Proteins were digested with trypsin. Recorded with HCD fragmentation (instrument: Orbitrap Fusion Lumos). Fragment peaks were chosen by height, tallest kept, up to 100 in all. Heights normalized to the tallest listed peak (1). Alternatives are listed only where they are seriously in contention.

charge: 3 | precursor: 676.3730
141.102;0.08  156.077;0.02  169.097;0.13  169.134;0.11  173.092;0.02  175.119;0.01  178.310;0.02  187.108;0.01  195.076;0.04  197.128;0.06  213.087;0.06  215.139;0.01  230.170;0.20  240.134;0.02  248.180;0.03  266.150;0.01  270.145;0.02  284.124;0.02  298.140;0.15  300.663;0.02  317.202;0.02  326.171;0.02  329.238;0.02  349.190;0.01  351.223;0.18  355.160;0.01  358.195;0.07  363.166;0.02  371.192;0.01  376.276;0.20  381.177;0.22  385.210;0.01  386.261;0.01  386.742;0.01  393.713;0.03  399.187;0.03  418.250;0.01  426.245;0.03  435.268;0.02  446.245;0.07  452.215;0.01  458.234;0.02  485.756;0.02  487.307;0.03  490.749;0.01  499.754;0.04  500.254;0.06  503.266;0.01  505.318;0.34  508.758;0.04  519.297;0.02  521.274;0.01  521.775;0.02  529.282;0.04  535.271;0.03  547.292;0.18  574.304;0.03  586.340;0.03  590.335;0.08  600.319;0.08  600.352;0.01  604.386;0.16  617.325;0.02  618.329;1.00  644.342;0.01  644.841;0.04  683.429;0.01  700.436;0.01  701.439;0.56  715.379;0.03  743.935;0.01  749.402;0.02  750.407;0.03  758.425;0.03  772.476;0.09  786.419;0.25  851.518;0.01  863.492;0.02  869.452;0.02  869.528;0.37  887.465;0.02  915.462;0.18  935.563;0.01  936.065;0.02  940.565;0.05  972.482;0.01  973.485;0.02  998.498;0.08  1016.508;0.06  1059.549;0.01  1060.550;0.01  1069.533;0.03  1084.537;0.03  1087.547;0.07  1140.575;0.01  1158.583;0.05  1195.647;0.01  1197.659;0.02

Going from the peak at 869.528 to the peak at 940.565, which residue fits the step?
The match is alanine (A): gap 71.037, residue mass 71.037.

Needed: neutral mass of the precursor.
Neutral mass: 2026.097 Da; formula: (m/z − 1.00728) × 3.

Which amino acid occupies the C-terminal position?
Lysine, i.e. K.

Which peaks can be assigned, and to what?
[(376.276, "y1"), (505.318, "y2"), (604.386, "y3"), (701.439, "y4"), (351.223, "y4 2+"), (772.476, "y5"), (386.742, "y5 2+"), (869.528, "y6"), (435.268, "y6 2+"), (940.565, "y7"), (317.202, "b1"), (446.245, "b2"), (547.292, "b3"), (618.329, "b4"), (715.379, "b5"), (786.419, "b6"), (915.462, "b7"), (1016.508, "b8"), (1087.547, "b9"), (1158.583, "b10"), (487.307, "y2-H2O"), (683.429, "y4-H2O"), (851.518, "y6-H2O"), (529.282, "b3-H2O"), (600.319, "b4-H2O"), (998.498, "b8-H2O"), (1069.533, "b9-H2O"), (1140.575, "b10-H2O"), (418.250, "a2"), (519.297, "a3"), (590.335, "a4"), (758.425, "a6"), (887.465, "a7"), (1059.549, "a9"), (141.102, "internal AP-CO"), (169.097, "internal AP"), (169.134, "internal PV-CO"), (173.092, "internal TA"), (197.128, "internal PV"), (240.134, "internal APA"), (266.150, "internal PAP"), (270.145, "internal TAP"), (298.140, "internal PAE"), (326.171, "internal PVE"), (399.187, "internal ETAP"), (230.170, "intact tag"), (1060.550, "a9 isotope")]

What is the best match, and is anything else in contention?
1) [+229.1629]-SETAPAETAAPAPVEK[+229.1629] - confident, 99%